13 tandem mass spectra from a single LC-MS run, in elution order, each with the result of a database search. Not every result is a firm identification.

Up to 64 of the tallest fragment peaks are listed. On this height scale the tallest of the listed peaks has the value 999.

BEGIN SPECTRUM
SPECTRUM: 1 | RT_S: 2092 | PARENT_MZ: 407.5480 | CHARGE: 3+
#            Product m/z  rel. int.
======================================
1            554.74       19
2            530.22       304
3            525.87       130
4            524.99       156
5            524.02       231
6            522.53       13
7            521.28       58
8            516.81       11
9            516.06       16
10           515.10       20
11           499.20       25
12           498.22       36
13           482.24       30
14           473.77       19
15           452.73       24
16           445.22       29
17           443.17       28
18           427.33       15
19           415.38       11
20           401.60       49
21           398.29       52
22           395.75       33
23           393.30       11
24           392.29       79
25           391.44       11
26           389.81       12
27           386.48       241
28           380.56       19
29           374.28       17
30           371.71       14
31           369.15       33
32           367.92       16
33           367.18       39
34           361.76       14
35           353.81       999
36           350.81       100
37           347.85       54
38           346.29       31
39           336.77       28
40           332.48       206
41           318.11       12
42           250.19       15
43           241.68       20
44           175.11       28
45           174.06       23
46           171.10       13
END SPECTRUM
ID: no reliable match

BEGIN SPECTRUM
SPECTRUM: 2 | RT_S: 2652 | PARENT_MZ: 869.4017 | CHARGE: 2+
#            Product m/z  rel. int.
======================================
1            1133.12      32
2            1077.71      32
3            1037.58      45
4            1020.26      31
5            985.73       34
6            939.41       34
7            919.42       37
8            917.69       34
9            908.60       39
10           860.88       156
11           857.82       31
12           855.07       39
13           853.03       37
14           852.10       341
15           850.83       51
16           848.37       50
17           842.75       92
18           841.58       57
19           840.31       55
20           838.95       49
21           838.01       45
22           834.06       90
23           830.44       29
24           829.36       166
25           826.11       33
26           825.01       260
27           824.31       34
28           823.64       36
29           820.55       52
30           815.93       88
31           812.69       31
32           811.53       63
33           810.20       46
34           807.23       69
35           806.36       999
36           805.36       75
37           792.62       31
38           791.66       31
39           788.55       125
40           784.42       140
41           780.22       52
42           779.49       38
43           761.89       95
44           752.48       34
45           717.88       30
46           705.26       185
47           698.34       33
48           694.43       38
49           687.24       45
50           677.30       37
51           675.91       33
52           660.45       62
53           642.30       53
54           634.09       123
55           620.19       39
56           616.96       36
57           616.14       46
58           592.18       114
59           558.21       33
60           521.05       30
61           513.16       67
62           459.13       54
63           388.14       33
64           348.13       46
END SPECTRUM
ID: unknown

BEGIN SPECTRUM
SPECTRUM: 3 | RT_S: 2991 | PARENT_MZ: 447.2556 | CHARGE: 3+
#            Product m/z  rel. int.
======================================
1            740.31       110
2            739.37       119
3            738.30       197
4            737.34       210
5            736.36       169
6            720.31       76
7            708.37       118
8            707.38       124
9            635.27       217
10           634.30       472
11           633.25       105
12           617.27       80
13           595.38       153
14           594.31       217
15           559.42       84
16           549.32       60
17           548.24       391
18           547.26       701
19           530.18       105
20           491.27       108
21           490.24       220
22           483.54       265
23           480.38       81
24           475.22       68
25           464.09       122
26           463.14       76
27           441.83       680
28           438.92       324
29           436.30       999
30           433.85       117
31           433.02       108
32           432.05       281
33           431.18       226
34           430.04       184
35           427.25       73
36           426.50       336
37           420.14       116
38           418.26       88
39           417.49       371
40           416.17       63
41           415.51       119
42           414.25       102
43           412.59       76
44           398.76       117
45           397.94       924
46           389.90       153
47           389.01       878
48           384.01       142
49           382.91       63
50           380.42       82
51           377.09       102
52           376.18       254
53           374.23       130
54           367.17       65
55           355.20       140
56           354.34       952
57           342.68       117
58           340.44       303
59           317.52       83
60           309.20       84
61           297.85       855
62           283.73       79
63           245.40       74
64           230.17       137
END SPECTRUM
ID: unassigned

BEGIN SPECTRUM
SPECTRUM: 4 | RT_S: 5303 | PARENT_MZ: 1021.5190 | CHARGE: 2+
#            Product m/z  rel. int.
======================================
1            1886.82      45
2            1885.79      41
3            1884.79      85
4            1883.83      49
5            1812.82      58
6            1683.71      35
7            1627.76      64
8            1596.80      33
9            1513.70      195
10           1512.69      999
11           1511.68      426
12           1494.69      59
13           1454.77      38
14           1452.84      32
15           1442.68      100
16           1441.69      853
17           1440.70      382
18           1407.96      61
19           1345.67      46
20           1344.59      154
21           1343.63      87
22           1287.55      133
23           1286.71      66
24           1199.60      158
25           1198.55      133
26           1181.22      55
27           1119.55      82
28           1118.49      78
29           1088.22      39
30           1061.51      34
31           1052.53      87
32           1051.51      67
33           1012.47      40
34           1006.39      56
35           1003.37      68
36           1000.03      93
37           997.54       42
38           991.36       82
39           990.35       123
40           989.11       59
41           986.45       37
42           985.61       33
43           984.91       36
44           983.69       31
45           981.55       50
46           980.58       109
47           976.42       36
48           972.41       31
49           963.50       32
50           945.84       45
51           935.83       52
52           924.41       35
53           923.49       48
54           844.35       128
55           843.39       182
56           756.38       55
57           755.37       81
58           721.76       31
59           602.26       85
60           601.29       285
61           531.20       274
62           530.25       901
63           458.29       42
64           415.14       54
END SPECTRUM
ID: none found

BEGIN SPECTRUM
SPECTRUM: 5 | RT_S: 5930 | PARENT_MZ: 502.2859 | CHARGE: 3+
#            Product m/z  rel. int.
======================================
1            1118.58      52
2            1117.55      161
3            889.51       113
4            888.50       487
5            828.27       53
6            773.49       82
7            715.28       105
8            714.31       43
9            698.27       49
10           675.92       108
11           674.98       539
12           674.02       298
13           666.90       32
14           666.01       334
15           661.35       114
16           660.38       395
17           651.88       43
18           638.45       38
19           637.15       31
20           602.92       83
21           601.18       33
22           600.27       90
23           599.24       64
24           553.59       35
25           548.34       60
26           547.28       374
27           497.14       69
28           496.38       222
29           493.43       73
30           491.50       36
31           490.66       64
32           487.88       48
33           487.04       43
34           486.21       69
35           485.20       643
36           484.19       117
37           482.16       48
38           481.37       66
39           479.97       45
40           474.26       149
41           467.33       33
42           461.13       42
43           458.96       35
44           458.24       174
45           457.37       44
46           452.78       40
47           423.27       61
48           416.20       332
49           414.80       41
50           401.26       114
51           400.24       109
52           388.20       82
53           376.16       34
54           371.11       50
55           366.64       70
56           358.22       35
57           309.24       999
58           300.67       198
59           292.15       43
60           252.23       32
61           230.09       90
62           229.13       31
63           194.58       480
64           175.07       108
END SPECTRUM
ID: [TMT6plex]-AVFILDNDGRR
P(correct): 0.99
Mods: a TMT 6/10/11-plex tag on the N-terminus | Error: -0.1 ppm | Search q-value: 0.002 | Source protein: Coatomer subunit zeta-2 (Copz2, Q9JHH9)
Peaks accounted for: y1 at 175.07; y3 at 388.20; y3(2+) at 194.58; y4(2+) at 252.23; y5(2+) at 309.24; y6(2+) at 366.64; y7(2+) at 423.27; y10(2+) at 602.92; b2 at 400.24; b3 at 547.28; b4 at 660.38; b5 at 773.49; b6 at 888.50; b8 at 1117.55; b10(2+) at 666.01; y4-18 at 485.20; y5-18 at 599.24; y5-17 at 600.27; y6-18 at 714.31; y6-17 at 715.28; precursor-18(3+) at 496.38; b3 M+1 at 548.34; y5-17 M+1 at 601.18; b4 M+1 at 661.35; b6 M+1 at 889.51; b8 M+1 at 1118.58

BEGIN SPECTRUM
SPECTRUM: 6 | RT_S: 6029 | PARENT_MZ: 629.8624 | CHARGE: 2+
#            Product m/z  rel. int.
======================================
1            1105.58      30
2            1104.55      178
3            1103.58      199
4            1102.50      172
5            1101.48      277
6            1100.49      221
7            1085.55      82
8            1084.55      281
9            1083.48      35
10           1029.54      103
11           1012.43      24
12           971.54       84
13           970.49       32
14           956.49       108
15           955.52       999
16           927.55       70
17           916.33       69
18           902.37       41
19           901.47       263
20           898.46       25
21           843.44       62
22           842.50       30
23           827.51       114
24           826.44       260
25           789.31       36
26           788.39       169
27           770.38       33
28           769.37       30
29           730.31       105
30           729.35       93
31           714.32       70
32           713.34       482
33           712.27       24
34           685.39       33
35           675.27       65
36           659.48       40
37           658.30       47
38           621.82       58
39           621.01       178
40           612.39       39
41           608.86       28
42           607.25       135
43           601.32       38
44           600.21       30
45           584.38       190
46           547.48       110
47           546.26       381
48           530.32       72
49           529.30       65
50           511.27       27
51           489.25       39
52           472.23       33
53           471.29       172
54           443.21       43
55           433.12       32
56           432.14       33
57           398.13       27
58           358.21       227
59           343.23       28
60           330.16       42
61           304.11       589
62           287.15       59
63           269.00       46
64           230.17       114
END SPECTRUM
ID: [TMT6plex]-QILELEER
P(correct): 0.90
Other possibilities: [TMT6plex]-QLLEELER, probability 0.05
Another sequence also explains some of the peaks.
Mods: a TMT 6/10/11-plex tag on the N-terminus | Error: -2.3 ppm | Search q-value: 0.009 | Source protein: Alpha-internexin (Ina, P46660)
Peaks accounted for (best match): y2 at 304.11; y4 at 546.26; y5 at 675.27; y6 at 788.39; y7 at 901.47; b1 at 358.21; b2 at 471.29; b3 at 584.38; b4 at 713.34; b5 at 826.44; b6 at 955.52; b7 at 1084.55; y2-17 at 287.15; y4-17 at 529.30; y5-17 at 658.30; y6-18 at 770.38; a1 at 330.16; a2 at 443.21; a4 at 685.39; a6 at 927.55; precursor-18(2+) at 621.01; b2 M+1 at 472.23; b4 M+1 at 714.32; y6 M+1 at 789.31; b5 M+1 at 827.51; y7 M+1 at 902.37; b6 M+1 at 956.49; b7 M+1 at 1085.55

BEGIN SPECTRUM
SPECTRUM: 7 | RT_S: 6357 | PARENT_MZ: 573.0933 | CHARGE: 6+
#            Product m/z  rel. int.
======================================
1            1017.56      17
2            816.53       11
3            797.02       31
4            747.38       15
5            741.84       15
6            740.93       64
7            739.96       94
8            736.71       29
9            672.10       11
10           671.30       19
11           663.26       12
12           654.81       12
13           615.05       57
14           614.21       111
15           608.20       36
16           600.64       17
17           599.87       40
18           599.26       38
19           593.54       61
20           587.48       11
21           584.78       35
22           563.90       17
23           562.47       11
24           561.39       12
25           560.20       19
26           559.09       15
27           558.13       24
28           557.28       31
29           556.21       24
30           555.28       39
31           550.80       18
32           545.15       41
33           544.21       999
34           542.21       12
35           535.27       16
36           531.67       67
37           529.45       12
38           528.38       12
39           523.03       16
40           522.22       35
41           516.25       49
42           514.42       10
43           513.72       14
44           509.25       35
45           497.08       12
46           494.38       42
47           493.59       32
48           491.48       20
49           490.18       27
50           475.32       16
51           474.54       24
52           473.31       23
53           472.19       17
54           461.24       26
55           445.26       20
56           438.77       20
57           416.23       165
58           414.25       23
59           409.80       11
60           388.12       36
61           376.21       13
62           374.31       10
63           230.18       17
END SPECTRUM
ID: unknown

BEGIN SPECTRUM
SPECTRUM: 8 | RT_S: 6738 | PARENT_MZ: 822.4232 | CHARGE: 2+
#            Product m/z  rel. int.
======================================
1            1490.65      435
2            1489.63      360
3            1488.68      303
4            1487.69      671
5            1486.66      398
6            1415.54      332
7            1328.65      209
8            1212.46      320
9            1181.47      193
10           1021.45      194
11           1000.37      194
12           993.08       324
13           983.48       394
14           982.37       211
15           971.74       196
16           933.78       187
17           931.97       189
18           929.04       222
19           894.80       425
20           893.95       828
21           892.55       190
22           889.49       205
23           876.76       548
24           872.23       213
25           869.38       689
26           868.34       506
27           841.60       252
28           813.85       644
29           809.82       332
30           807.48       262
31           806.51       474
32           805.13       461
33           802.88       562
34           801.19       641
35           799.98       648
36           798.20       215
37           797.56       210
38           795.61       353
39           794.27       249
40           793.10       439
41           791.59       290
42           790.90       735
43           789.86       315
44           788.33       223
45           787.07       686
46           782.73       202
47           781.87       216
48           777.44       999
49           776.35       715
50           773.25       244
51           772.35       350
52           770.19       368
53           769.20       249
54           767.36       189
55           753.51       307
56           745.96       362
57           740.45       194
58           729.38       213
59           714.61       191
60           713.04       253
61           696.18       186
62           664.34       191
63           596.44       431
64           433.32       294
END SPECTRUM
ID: unassigned

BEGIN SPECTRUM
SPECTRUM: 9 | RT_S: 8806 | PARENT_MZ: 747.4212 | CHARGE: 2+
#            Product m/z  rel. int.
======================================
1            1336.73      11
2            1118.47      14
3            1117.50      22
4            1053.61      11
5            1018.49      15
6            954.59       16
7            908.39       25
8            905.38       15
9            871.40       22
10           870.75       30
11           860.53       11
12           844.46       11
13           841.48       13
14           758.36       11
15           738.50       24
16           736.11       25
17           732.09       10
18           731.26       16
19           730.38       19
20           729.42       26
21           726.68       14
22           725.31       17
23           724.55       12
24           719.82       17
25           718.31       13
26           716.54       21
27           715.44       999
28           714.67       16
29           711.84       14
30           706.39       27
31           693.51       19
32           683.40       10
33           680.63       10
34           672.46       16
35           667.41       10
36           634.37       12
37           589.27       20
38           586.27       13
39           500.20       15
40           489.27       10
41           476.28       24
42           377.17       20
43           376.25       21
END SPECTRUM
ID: [TMT6plex]-FVLM[Oxidation]ATPNLSR
P(correct): 0.90
Mods: a TMT 6/10/11-plex tag on the N-terminus and oxidation on M4 | Error: +0.2 ppm | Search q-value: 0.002 | Source protein: Arf-GAP with GTPase, ANK repeat and PH domain-containing protein 1 (Agap1, Q8BXK8)
Peaks accounted for: y10 at 1117.50; b2 at 476.28; b6 at 908.39; precursor-18(2+) at 738.50; y10 M+1 at 1118.47

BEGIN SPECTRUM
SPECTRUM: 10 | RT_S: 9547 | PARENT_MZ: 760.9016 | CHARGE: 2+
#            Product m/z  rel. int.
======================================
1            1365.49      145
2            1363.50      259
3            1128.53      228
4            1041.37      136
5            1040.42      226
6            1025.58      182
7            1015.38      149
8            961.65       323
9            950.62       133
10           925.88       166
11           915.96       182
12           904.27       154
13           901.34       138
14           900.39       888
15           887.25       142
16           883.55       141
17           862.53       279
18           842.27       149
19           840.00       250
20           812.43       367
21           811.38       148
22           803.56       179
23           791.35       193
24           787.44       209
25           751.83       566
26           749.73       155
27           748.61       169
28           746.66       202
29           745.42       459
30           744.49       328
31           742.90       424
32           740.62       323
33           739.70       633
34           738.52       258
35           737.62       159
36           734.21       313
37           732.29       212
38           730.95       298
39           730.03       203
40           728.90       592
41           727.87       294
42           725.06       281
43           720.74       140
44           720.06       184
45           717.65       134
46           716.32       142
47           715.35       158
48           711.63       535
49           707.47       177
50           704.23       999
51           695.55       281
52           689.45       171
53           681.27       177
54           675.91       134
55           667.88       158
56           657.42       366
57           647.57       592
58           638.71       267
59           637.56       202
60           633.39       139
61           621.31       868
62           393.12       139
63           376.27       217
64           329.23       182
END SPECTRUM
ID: [TMT6plex]-YLDLGAYYSAR
P(correct): 0.85
Other possibilities: something else, probability 0.15
Mods: a TMT 6/10/11-plex tag on the N-terminus | Error: +0.8 ppm | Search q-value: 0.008 | Source protein: NADH dehydrogenase [ubiquinone] 1 beta subcomplex subunit 10 (Ndufb10, Q9DCS9)
Peaks accounted for: y7 at 787.44; y8 at 900.39; y9 at 1015.38; y10 at 1128.53; b1 at 393.12; b3 at 621.31; b4 at 734.21; b5 at 791.35; b6 at 862.53; b7 at 1025.58; precursor-18(2+) at 751.83; y8 M+1 at 901.34

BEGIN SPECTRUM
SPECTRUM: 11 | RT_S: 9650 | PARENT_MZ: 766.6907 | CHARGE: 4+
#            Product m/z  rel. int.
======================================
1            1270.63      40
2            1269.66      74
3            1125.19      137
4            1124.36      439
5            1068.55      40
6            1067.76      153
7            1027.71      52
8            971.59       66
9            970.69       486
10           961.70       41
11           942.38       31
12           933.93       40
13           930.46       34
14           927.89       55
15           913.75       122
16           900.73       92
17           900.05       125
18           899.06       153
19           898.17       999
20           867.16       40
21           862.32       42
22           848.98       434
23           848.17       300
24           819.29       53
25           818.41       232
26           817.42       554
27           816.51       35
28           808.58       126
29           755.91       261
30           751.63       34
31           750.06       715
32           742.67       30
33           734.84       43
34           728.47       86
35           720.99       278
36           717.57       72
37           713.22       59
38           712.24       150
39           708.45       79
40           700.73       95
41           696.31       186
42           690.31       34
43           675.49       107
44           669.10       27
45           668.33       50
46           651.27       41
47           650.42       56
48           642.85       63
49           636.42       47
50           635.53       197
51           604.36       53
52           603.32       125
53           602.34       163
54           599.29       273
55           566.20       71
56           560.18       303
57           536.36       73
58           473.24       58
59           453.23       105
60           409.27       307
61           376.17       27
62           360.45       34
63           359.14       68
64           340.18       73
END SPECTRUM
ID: [TMT6plex]-K[TMT6plex]TPATPSPEGVTAVPLEIPPC[Carbamidomethyl]SK[TMT6plex]
P(correct): 0.90
Mods: a TMT 6/10/11-plex tag on the N-terminus, a TMT 6/10/11-plex tag on K1, carbamidomethylation on C21 and a TMT 6/10/11-plex tag on K23 | Error: +1.4 ppm | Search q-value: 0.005 | Source protein: Nascent polypeptide-associated complex subunit alpha, muscle-specific form (Naca, P70670)
Peaks accounted for: y1 at 376.17; y5 at 817.42; y5(2+) at 409.27; y6 at 930.46; y9 at 1269.66; y9(2+) at 635.53; y15(2+) at 913.75; b13(2+) at 848.17; b14(2+) at 898.17; b17(2+) at 1067.76; b18(2+) at 1124.36; y5 M+1 at 818.41; y9 M+1 at 1270.63

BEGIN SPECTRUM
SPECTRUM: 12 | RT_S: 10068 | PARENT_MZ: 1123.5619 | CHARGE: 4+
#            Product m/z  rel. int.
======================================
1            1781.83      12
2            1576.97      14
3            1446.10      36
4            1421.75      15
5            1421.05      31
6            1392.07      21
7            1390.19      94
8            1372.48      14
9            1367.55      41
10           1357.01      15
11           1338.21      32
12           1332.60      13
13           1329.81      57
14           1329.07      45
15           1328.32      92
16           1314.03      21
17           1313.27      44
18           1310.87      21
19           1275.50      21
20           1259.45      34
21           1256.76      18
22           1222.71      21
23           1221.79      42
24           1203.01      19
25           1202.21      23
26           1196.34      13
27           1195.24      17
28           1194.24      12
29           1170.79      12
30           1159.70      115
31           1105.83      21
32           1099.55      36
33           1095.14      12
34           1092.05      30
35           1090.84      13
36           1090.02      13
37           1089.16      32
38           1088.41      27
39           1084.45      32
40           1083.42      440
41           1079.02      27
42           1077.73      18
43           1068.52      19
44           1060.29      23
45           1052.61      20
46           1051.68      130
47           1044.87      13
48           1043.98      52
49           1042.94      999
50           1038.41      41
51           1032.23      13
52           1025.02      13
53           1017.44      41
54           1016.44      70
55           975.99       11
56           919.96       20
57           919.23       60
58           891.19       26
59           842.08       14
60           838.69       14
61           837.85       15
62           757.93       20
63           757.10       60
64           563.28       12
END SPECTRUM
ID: no confident match

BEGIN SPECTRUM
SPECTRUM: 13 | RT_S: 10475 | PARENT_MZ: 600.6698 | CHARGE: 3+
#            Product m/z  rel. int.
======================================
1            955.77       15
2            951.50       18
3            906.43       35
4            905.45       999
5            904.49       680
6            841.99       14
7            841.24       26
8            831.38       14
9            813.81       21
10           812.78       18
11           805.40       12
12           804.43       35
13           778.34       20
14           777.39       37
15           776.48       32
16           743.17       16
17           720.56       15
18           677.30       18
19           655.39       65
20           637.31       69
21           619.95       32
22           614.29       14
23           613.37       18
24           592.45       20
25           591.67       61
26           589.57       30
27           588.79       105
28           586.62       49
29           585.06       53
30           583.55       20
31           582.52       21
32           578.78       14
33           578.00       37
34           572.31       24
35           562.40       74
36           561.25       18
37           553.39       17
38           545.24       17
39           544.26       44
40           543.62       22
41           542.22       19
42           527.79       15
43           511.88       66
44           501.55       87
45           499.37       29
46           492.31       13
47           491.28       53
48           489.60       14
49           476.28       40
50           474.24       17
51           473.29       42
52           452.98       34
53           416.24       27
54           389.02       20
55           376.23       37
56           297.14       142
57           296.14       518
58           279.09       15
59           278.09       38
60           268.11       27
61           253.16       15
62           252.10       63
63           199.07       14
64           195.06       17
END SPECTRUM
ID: [TMT6plex]-YQVLAFATDADK[TMT6plex]
P(correct): 0.90
Mods: a TMT 6/10/11-plex tag on the N-terminus and a TMT 6/10/11-plex tag on K12 | Error: +0.3 ppm | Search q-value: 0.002 | Source protein: Protein PTHB1 (Bbs9, Q811G0)
Peaks accounted for: y1 at 376.23; y2 at 491.28; b5 at 804.43; b6(2+) at 476.28; b7(2+) at 511.88; b9(2+) at 619.95; b10(2+) at 655.39; y2-18 at 473.29; y3-18 at 544.26; y2-18 M+1 at 474.24; y2 M+1 at 492.31; y3-18 M+1 at 545.24; b5 M+1 at 805.40

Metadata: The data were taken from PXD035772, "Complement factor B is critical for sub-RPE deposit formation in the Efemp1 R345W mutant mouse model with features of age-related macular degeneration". The material is from Mus musculus. Protease: trypsin. The mass spectrometer used was Orbitrap Fusion Lumos, with CID as the fragmentation method. Fragment m/z values are accurate only to about 0.5.